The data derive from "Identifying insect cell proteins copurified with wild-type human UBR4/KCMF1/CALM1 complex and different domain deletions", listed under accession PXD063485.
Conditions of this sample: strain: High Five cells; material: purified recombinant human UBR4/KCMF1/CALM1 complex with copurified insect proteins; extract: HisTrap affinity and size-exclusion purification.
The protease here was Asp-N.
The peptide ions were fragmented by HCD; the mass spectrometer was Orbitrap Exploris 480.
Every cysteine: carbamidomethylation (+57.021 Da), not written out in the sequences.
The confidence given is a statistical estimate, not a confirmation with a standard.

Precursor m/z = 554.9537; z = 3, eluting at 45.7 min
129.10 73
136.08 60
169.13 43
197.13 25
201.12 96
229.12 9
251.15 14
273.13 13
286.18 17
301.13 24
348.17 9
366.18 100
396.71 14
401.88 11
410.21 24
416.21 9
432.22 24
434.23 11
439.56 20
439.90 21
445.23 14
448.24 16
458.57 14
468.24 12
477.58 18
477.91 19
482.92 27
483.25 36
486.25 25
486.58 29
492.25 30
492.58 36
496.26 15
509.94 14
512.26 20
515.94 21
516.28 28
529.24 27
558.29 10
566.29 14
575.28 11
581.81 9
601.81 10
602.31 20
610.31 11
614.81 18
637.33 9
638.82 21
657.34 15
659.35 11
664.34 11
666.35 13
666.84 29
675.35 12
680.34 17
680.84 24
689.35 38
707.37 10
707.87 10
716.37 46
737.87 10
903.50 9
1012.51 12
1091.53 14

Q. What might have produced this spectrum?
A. DLHYKYAAEKGTPVA
How sure: 99%

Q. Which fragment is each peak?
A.
| m/z | ion |
|---|---|
| 136.08 | Y immonium |
| 201.12 | a2 |
| 229.12 | b2 |
| 286.18 | y3 |
| 348.17 | b3-H2O |
| 366.18 | b3 |
| 416.21 | internal-EKGT |
| 529.24 | b4 |
| 610.31 | b10²⁺ |
| 638.82 | b11²⁺ |
| 657.34 | b5 |
| 680.34 | b12-H2O²⁺ |
| 680.84 | b12-H2O²⁺ 13C |
| 689.35 | b12²⁺ |
| 737.87 | b13²⁺ |
| 1091.53 | b9 |

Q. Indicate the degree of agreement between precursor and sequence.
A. The theoretical m/z is 554.9544, which gives an error of -1.2 ppm.

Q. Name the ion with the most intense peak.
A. The ion observed at m/z 366.18 is b3. It represents the first 3 residues (DLH), charge 1+.